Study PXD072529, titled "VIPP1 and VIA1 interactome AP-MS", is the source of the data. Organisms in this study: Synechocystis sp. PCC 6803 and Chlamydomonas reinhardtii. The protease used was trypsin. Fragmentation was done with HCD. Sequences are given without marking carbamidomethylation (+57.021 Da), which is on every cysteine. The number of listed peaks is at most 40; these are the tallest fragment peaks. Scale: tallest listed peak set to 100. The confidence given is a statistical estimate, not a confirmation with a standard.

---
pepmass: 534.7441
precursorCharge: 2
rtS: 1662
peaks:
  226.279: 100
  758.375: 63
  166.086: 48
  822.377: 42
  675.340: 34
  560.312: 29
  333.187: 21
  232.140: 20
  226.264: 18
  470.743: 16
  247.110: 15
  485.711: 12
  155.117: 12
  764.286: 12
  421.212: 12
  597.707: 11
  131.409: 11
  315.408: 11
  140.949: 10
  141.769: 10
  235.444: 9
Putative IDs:
1) VM[Oxidation]M[Oxidation]DNITGR (99%)
PTMs: oxidation on M2 and oxidation on M3
Chemical formula: C41H73N13O16S2
Calculated mass: 1067.4740 Da
Mass error: -0.3 ppm
Share of listed intensity explained: 43%
Bond coverage: 5 of 8
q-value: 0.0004
Protein: RRM domain-containing protein (CHLRE_16g652900v5, A0A2K3CSY9)
Residues whose order the peaks leave open: V1-M2, N5-I6, G8-R9
Explained peaks: y2 = 232.140, b2 = 247.110, y3 = 333.187, y5 = 560.312, y6 = 675.340, y7-CH4SO = 758.375, y7 = 822.377